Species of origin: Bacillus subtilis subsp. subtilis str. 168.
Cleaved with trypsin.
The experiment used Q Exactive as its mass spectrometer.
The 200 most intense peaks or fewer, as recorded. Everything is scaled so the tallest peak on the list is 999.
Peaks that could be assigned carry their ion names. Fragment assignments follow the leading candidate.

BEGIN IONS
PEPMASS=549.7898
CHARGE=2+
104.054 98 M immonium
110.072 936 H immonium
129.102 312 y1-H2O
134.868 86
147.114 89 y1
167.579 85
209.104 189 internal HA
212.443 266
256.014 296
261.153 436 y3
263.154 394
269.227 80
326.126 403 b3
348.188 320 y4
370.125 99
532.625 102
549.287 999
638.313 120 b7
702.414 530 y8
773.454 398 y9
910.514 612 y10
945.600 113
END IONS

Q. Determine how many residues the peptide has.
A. Residues: 12.

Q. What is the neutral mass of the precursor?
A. In daltons, 1097.565, from (m/z − 1.00728) × 2.

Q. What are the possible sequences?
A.
- MGHAGAIISGGK (very high)